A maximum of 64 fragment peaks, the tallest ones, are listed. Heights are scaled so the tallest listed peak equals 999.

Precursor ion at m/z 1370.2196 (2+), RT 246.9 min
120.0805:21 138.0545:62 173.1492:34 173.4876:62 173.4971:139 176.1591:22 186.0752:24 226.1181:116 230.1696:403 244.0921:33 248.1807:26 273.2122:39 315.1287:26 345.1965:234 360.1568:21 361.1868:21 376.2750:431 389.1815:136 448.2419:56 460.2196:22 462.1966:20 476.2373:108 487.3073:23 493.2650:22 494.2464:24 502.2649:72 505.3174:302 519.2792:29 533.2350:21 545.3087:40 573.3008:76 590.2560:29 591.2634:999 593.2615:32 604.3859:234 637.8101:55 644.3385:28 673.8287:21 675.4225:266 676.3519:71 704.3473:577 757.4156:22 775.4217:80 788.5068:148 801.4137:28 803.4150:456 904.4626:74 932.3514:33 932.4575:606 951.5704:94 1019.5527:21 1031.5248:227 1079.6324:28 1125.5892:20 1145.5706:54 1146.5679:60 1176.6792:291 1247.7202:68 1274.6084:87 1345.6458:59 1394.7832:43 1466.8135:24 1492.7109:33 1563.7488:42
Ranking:
- [+229.1629]-DMDLVEVNEAFAPQYLAVEK[+229.1629] - very high, 99%
Molecular formula: C118[13C]8H197N25[15N]2O38S; Calculated monoisotopic mass: 2738.4243 Da; Mass error: +0.1 ppm; Explained intensity: 88%; Bond coverage: 19 of 19; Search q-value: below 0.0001; Source protein: Acetyl-CoA acyltransferase 2 (ACAA2, A0A8D0NUH5); Location: 313-332; Organism: Sus scrofa; Order not shown by the fragments: none
Peak annotations: y1 (376.2750), y2 (505.3174), y3 (604.3859), y4 (675.4225), y5 (788.5068), y6 (951.5704), y7 (1079.6324), y8 (1176.6792), y9 (1247.7202), y10 (1394.7832), b1 (345.1965), b2 (476.2373), b3 (591.2634), b4 (704.3473), b5 (803.4150), b6 (932.4575), b7 (1031.5248), b8 (1145.5706), b9 (1274.6084), b10 (1345.6458), b11 (1492.7109), b12 (1563.7488), y2-H2O (487.3073), a2 (448.2419), a4 (676.3519), a5 (775.4217), a6 (904.4626), internal PQ (226.1181), internal NE (244.0921), internal NEA (315.1287), internal MDL (360.1568), internal PQY (389.1815), internal APQY (460.2196), internal NEAF (462.1966), internal PQYL (502.2649), internal PQYLA (573.3008), imm F (120.0805), tag ion (230.1696), b8 M+1 (1146.5679)

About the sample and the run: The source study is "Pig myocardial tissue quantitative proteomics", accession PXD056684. Sample species: Sus scrofa domesticus. Conditions of this sample: strain: Large White; material: myocardial tissue. Digestion protease: trypsin. Fragmentation by HCD; spectra measured on Orbitrap Fusion.